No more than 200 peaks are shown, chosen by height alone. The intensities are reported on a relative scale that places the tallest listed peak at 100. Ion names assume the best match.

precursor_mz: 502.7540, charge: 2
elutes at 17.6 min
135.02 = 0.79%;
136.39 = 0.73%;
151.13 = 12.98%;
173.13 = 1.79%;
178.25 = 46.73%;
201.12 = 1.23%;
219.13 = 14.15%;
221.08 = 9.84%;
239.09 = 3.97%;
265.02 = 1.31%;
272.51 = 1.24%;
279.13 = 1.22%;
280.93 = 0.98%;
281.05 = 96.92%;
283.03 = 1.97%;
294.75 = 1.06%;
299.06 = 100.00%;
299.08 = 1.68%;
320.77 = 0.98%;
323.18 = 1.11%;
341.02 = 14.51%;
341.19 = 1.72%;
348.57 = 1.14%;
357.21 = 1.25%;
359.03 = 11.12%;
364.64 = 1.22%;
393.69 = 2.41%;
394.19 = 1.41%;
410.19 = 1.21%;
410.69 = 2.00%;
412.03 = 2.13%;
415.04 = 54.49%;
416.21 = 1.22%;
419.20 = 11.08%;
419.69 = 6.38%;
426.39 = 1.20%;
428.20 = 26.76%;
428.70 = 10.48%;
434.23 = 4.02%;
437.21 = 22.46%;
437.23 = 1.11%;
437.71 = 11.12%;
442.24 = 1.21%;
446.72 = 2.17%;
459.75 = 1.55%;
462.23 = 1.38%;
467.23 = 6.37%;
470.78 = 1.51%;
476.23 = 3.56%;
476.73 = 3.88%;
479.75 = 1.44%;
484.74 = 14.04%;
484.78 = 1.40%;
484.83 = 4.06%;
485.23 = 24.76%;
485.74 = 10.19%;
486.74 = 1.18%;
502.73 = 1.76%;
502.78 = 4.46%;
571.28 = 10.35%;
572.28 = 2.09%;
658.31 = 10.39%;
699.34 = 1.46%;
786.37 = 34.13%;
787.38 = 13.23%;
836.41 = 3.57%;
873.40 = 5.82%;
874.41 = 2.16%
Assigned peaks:
219.13	y2
434.23	y4
341.19	b3
442.24	b4
571.28	b5
658.31	b6
786.37	b7
393.69	b7++
873.40	b8
437.21	b8++
201.12	y2-H2O
416.21	y4-H2O
323.18	b3-H2O
428.20	b8-H2O++
699.34	internal PRTESQ
394.19	b7++ isotope
428.70	b8-H2O++ isotope
437.71	b8++ isotope
572.28	b5 isotope
787.38	b7 isotope
874.41	b8 isotope
Top hit: SPRTESQSL (99%)
Calculated monoisotopic mass: 1003.4934 Da
Mass error: +0.0 ppm
Bonds covered: 6 of 8
Source protein: Histone-lysine N-methyltransferase SETD5 (SETD5, Q9C0A6)
Position in protein: 1246-1254
Species: Homo sapiens

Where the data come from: The sample was prepared from Homo sapiens. There was no protease digestion in this experiment. The data were collected using CID fragmentation.